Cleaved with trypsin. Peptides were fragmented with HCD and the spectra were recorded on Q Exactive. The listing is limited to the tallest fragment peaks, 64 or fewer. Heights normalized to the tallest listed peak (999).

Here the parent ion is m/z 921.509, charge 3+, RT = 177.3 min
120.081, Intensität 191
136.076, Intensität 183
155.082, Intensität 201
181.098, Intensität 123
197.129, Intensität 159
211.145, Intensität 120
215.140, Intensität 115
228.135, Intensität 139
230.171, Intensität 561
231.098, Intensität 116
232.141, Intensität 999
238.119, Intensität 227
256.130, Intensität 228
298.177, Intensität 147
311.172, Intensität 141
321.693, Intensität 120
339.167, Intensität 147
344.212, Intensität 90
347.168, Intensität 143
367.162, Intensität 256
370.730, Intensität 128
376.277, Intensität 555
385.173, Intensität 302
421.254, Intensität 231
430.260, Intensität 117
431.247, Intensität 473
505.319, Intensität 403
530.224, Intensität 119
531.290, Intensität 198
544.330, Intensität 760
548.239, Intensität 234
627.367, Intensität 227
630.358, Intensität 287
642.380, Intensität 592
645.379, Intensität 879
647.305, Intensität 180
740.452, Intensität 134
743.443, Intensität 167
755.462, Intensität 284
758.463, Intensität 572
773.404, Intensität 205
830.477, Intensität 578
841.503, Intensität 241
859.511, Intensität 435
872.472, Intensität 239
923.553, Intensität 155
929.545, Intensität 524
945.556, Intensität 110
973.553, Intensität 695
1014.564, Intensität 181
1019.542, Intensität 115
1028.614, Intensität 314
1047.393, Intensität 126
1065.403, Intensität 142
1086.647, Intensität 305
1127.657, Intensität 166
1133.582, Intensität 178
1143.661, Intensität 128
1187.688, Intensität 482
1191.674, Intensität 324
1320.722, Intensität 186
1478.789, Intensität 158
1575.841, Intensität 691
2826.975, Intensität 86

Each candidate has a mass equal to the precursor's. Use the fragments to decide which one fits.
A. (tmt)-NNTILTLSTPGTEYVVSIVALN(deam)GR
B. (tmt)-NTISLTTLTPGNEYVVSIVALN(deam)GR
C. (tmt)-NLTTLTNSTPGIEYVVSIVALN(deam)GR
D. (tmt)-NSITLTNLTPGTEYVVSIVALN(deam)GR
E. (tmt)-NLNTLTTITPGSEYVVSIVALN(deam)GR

(tmt)-NSITLTNLTPGTEYVVSIVALN(deam)GR (D). Ion types: b and y; matched: 15 for A, 14 for B, 11 for C, 21 for D and 11 for E.

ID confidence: 0.99
Interpreted peaks:
ion	m/z
immonium Y	136.076
internal-PG	155.082
internal-IT-H2O	197.129
internal-IT	215.140
internal-NL	228.135
cleaved tag	230.171
internal-TE	231.098
y2	232.141
internal-TPG-H2O	238.119
internal-TPG	256.130
b1	344.212
y3	347.168
internal-PGTE	385.173
b2	431.247
y5	531.290
b3	544.330
internal-PGTEY	548.239
b4-H2O	627.367
y6	630.358
b4	645.379
internal-PGTEYV	647.305
b5-H2O	740.452
y7	743.443
b5	758.463
y8	830.477
b6-H2O	841.503
b6	859.511
y9	929.545
a7	945.556
b7	973.553
y10	1028.614
b8	1086.647
b9	1187.688
y11	1191.674
y12	1320.722
y14	1478.789
y15	1575.841